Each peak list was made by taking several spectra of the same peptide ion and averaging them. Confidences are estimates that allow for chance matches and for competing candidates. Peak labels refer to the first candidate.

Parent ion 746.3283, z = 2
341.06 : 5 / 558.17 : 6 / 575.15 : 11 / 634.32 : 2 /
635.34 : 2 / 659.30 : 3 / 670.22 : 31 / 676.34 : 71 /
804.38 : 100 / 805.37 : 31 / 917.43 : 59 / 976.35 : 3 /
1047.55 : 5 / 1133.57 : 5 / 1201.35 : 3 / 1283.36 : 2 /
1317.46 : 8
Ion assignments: 676.34 is y5, 804.38 is y6, 917.43 is y7, 1133.57 is y9, 575.15 is b5, 976.35 is b8, 1317.46 is b11, 659.30 is y5-NH3, 341.06 is b3-H2O, 558.17 is b5-NH3, 670.22 is b6-H2O, 1201.35 is b10-NH3, 805.37 is y6 13C
What it could be: {"EDNSEIQC[Carbamidomethyl]QNVR": "99%"}
PTMs: carbamidomethylation on C8
Formula: C57H94N20O25S
Monoisotopic mass: 1490.6420 Da
Bonds covered: 6 of 11
Protein's organism: Plasmodium falciparum
Order not shown by the fragments: E1-N3, S4-E5, Q9-V11

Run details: Sampled organism(s): Plasmodium falciparum. Fragmentation type: CID. Expect fragment mass errors of up to 0.5 m/z.